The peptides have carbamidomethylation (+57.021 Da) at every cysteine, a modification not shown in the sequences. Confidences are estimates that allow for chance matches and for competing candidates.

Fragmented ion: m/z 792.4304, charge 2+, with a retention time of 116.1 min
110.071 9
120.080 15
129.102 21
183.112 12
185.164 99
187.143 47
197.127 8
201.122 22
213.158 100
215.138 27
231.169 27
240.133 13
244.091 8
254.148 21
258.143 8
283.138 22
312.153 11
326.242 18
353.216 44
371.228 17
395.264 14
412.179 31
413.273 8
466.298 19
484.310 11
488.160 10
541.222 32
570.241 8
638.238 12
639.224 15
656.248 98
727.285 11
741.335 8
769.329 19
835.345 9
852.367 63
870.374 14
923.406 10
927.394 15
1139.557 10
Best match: VIISAPANEEDITIV
Reliability: probable
Calculated monoisotopic mass: 1582.8454 Da; Error: +0.5 ppm; Backbone bonds with an ion: 6 of 14; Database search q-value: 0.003; Protein match: Glyceraldehyde-3-phosphate dehydrogenase 1 (gapA, P09124); Protein's organism: Bacillus subtilis; Specificity: one end was not made by the enzyme
Matched peaks:
185.164  a2
213.158  b2
231.169  y2
240.133  int(APA)
283.138  int(PAN)
326.242  b3
395.264  b4-H2O
412.179  int(PANE)
413.273  b4
466.298  b5-H2O
484.310  b5
488.160  int(NEED)
541.222  int(PANEE)
656.248  int(PANEED)
1139.557  b11

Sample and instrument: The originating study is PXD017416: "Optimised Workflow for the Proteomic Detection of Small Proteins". The sample was sourced from Bacillus subtilis subsp. subtilis str. 168. Sample details: strain: 168 trp+; material: cells (intracellular proteins); extract: Lys-C digest; method: Q Exactive, HCD. Fragmented by HCD.